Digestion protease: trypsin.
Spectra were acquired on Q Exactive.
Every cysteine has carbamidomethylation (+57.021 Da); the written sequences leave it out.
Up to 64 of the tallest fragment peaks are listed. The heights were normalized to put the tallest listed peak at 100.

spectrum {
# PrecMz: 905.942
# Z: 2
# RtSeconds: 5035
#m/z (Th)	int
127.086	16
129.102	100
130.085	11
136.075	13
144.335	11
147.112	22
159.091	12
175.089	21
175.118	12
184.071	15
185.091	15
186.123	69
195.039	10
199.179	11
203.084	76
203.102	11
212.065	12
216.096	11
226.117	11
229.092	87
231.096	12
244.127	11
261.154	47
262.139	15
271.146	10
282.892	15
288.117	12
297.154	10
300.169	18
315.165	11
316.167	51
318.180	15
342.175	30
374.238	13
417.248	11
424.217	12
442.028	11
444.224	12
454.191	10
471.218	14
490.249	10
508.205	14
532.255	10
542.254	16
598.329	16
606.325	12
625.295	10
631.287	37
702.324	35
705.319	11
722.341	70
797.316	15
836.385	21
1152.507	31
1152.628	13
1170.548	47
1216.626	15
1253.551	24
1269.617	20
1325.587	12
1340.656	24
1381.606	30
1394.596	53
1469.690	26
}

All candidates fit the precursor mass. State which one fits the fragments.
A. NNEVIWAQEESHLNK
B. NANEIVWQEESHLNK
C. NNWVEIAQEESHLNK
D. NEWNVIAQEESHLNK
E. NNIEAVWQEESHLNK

E
b and y ions matched: 5 for A, 7 for B, 5 for C, 4 for D and 12 for E.

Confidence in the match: confident, 99%
Annotated peaks: 129.10 y_1-H2O | 130.09 y_1-NH3 | 147.11 y_1 | 159.09 W immonium | 212.07 b_2-NH3 | 229.09 b_2 | 244.13 y_2-NH3 | 261.15 y_2 | 342.18 b_3 | 374.24 y_3 | 454.19 b_4-NH3 | 471.22 b_4 | 542.25 b_5 | 598.33 y_5 | 1170.55 y_9 | 1269.62 y_10 | 1340.66 y_11 | 1469.69 y_12
Likely interfering peptide: TEGKPSINWGTMMDDK, 2+, precursor 905.41. Ions: 231.10 b_2 | 262.14 y_2 | 288.12 b_3 | 508.21 y_4 | 797.32 y_7 | 1394.60 y_12